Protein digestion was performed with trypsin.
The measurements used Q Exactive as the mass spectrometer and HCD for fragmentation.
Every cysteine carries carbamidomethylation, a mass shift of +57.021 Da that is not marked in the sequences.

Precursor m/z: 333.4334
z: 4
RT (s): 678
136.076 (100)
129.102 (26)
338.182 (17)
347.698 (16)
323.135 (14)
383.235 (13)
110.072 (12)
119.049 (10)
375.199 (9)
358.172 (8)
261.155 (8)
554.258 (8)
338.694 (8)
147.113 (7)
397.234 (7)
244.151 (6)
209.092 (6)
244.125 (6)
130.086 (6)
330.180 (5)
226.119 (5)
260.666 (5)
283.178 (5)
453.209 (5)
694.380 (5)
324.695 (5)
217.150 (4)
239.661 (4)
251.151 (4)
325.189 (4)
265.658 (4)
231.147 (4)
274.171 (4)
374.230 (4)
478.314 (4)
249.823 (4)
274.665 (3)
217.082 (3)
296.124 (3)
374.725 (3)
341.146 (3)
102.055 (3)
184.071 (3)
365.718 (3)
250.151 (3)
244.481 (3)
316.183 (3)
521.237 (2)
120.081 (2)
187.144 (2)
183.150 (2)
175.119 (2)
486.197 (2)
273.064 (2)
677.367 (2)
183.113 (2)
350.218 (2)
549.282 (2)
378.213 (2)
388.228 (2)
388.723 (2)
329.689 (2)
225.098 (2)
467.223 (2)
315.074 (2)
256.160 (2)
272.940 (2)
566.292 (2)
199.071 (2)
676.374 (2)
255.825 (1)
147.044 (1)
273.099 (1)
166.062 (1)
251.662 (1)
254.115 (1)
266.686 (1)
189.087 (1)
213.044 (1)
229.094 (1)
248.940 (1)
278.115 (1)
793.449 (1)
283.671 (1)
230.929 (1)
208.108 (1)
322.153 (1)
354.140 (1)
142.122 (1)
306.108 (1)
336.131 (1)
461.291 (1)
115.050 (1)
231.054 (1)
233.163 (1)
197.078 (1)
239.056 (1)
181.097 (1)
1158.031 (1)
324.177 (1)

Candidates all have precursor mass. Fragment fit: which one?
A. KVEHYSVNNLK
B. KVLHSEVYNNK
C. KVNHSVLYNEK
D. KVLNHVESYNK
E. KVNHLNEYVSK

Which one? B, KVLHSEVYNNK. b and y ions with a match: 1 for A, 10 for B, 1 for C, 3 for D and 2 for E.

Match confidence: confident, 99%
Annotated peaks:
102.055	imm E
110.072	imm H
129.102	y(1)-H2O
130.086	y(1)-NH3
136.076	imm Y
147.113	y(1)
189.087	internal SE-CO
199.071	internal SE-H2O
217.082	internal SE
225.098	internal HS
229.094	internal NN
231.147	b(4)-NH3++
239.661	b(4)++
244.125	y(2)-NH3
251.151	internal LH
261.155	y(2)
274.171	b(5)-H2O++
274.665	b(5)-NH3++
278.115	internal YN
283.178	b(5)++
336.131	internal HSE-H2O
338.182	internal LHS
338.694	b(6)-H2O++
347.698	b(6)++
350.218	internal VLH
354.140	internal HSE
358.172	y(3)-NH3
375.199	y(3)
388.228	b(7)-H2O++
388.723	b(7)-NH3++
397.234	b(7)++
453.209	internal HSEV
461.291	b(4)-NH3
467.223	internal LHSE
478.314	b(4)
521.237	y(4)-NH3
676.374	b(6)-H2O
677.367	b(6)-NH3
694.380	b(6)
793.449	b(7)